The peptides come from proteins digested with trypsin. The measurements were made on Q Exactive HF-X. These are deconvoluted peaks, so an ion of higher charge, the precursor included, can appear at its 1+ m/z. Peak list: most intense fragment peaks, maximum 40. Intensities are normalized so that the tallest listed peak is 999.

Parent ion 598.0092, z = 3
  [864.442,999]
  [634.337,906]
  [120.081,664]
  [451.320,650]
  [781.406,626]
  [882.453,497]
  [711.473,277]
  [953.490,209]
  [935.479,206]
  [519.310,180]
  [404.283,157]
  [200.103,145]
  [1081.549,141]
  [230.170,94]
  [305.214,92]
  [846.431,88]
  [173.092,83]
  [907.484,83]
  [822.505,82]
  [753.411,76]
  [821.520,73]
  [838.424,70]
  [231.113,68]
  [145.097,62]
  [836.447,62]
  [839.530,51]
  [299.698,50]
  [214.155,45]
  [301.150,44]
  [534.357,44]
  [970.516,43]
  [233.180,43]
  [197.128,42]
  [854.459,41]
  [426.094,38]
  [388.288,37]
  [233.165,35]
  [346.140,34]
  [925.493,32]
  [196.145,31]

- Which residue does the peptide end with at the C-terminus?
  Lysine (K).

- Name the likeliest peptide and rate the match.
  1. (tmtpro)-VDDFTAQLFK(tmtpro) - 0.99

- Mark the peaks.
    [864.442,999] b5-H2O
  [634.337,906] b3
  [120.081,664] imm F
  [451.320,650] y1
  [781.406,626] b4
  [882.453,497] b5
  [711.473,277] y3
  [953.490,209] b6
  [935.479,206] b6-H2O
  [519.310,180] b2
  [404.283,157] b1
  [200.103,145] internal-AQ
  [1081.549,141] b7
  [230.170,94] none
  [305.214,92] tag ion
  [846.431,88] none
  [173.092,83] internal-TA
  [907.484,83] none
  [822.505,82] y4-NH3
  [753.411,76] a4
  [821.520,73] y4-H2O
  [838.424,70] none
  [231.113,68] none
  [145.097,62] internal-TA-CO
  [836.447,62] none
  [839.530,51] y4
  [299.698,50] y2^2
  [214.155,45] none
  [301.150,44] internal-TAQ
  [534.357,44] none
  [970.516,43] none
  [233.180,43] none
  [197.128,42] none
  [854.459,41] a5
  [426.094,38] none
  [388.288,37] none
  [233.165,35] none
  [346.140,34] none
  [925.493,32] a6
  [196.145,31] none

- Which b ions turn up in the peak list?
  b1, b2, b3, b4, b5, b6 and b7.

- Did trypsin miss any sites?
  Zero missed sites.

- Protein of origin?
  Glutathione synthetase (GSS, A0A9F5IWY5), residues 96 to 105.